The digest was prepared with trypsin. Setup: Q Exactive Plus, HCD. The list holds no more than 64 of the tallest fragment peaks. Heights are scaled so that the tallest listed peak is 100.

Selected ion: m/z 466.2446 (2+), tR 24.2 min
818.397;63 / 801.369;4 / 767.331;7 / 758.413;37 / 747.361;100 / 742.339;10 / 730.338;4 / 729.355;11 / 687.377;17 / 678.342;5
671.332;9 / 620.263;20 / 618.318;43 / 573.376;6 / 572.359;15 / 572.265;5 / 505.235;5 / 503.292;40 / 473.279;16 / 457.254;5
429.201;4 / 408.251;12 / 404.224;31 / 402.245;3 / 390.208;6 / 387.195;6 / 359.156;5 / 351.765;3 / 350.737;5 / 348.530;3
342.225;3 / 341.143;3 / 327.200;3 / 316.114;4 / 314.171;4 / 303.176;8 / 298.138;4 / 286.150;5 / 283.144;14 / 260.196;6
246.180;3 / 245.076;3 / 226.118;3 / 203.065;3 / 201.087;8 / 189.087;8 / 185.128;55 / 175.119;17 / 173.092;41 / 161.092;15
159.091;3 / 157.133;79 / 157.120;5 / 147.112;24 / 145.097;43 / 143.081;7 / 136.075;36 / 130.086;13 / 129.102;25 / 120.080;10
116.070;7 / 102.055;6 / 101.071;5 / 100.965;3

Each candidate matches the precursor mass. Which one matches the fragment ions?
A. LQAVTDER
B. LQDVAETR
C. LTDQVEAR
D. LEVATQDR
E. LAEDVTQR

LAEDVTQR, labeled E.

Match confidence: 0.99
Fragment annotation: {"747.361": "y6", "157.133": "a2", "818.397": "y7", "185.128": "b2", "618.318": "y5", "503.292": "y4", "404.224": "y3", "175.119": "y1", "729.355": "y6-18", "201.087": "internal AE", "303.176": "y2", "102.055": "E immonium", "387.195": "y3-17", "286.150": "y2-17", "101.071": "Q immonium", "314.171": "b3", "429.201": "b4", "730.338": "y6-17", "801.369": "y7-17", "316.114": "internal AED", "245.076": "internal ED"}
Probably co-isolated: TAADVAQVR, charge 2, m/z 465.75; its peaks: b2 173.092, b4 359.156, y3 402.245, y4 473.279, y6 687.377, y7 758.413